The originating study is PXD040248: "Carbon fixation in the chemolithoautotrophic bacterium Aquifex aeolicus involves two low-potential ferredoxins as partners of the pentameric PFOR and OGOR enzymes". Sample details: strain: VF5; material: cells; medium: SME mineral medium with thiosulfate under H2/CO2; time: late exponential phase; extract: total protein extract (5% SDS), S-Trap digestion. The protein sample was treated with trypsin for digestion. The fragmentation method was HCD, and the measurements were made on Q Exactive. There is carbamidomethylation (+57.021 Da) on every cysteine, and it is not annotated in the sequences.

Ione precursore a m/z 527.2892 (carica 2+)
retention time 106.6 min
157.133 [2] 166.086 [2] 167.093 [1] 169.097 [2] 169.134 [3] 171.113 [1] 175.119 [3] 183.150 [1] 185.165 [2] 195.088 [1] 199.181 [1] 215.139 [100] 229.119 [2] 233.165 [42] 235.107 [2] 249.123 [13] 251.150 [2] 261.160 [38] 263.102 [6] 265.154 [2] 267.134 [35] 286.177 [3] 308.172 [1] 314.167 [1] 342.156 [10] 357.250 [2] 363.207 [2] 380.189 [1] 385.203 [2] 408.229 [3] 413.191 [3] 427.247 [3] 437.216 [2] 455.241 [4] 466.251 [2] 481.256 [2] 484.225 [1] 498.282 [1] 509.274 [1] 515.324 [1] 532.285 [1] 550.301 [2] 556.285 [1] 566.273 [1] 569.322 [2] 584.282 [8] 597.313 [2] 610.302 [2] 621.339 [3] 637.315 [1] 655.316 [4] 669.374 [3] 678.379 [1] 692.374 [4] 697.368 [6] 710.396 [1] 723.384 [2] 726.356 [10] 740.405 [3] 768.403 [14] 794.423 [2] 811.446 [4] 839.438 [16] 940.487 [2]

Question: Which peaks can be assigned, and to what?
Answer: y2 = 215.139, b8 = 839.438, b7 = 768.403, b3 = 342.156, b5 = 584.282, b6 = 697.368, a8 = 811.446, b4 = 455.241, a7 = 740.405, a4 = 427.247, a6 = 669.374, y3 = 286.177, HI internal = 251.150, GHIE internal = 437.216, AP internal = 169.097, GHI internal = 308.172, a5 = 556.285, GH internal = 195.088, GH-CO internal = 167.093, b5-H2O = 566.273

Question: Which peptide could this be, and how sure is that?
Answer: FGHIELAAPV (99%)

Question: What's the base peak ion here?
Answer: The annotation at m/z 215.139 is y2, which stands for the last 2 residues (PV), charge 1+.